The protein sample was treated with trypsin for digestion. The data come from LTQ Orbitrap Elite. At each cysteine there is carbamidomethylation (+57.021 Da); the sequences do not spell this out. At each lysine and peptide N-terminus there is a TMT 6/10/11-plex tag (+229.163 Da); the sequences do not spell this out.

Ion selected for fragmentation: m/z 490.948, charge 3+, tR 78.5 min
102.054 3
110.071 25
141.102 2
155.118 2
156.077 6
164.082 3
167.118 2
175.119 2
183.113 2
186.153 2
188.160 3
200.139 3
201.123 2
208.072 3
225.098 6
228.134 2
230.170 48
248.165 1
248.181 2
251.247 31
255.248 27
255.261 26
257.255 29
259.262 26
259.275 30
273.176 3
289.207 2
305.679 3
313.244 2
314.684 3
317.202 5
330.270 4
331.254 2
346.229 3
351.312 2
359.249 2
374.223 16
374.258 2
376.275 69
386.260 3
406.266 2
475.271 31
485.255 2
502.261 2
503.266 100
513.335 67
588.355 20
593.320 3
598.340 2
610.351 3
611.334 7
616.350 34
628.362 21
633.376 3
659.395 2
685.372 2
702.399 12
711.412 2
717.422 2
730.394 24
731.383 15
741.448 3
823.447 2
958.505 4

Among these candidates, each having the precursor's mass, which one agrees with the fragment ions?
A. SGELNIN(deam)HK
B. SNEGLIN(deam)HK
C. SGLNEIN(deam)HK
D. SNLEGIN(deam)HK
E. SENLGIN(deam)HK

The answer is A.

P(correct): 0.99
Matched peaks: 102.054 is imm. E, 110.071 is imm. H, 200.139 is internal LN-CO, 228.134 is internal LN, 230.170 is cleaved tag, 289.207 is a1, 314.684 is y3 2+, 317.202 is b1, 346.229 is a2, 359.249 is y1-NH3, 374.223 is b2, 376.275 is y1, 475.271 is a3, 485.255 is b3-H2O, 503.266 is b3, 513.335 is y2, 588.355 is a4, 598.340 is b4-H2O, 610.351 is y3-H2O, 611.334 is y3-NH3, 616.350 is b4, 628.362 is y3, 702.399 is a5, 730.394 is b5, 741.448 is y4, 958.505 is b7